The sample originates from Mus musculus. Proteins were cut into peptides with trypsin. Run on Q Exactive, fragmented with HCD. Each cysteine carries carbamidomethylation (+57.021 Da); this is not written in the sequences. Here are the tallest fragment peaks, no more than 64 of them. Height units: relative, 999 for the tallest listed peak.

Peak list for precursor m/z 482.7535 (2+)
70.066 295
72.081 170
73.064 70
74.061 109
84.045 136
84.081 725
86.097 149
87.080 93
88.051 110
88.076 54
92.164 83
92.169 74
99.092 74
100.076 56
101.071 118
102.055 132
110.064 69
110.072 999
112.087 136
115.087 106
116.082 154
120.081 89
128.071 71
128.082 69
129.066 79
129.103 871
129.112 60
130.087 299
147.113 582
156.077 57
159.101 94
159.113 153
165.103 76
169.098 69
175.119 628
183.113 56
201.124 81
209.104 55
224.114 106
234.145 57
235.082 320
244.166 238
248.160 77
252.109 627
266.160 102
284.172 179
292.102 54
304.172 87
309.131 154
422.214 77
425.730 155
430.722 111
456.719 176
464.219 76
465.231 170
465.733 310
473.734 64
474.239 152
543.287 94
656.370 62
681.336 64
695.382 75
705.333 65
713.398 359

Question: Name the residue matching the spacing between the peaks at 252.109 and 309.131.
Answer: Observed 57.022, residue mass 57.021, matched to glycine (G).

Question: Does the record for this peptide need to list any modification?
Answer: No, none.

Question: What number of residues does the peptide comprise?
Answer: It contains 9 residues.

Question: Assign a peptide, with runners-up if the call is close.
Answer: NHGISTAHK
Est. probability: 99%

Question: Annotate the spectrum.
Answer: 147.113 y1, 284.172 y2, 543.287 y5, 656.370 y6, 713.398 y7, 425.730 y8^2, 252.109 b2, 309.131 b3, 422.214 b4, 681.336 b7, 129.103 y1-H2O, 130.087 y1-NH3, 266.160 y2-H2O, 695.382 y7-H2O, 235.082 b2-NH3, 292.102 b3-NH3, 224.114 a2, 474.239 p-NH3^2, 74.061 imm(T), 84.081 imm(K-NH3), 86.097 imm(L/I), 110.072 imm(H)